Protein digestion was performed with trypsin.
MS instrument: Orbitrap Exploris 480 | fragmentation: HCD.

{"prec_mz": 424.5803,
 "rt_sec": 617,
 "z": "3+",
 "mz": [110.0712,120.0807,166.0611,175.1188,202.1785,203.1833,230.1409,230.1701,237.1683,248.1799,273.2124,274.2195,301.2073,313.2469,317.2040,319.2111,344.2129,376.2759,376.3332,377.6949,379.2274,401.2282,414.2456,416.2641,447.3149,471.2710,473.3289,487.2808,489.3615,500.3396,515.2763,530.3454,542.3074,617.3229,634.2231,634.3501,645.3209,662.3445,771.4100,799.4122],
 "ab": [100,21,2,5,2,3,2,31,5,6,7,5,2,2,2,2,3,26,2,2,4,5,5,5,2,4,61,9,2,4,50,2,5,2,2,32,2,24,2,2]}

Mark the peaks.
376.2759 → y1
473.3289 → y2
237.1683 → y2++
379.2274 → y4++
344.2129 → b1
515.2763 → b3
662.3445 → b4
799.4122 → b5
645.3209 → b4-NH3
487.2808 → a3
634.3501 → a4
771.4100 → a5
110.0712 → immonium H
120.0807 → immonium F
230.1701 → intact tag

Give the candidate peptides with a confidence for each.
1. (+229.16)-NGNFHPK(+229.16) (confidence 99%)

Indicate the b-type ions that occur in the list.
b1, b3, b4 and b5.

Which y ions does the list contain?
y1, y2 and y4.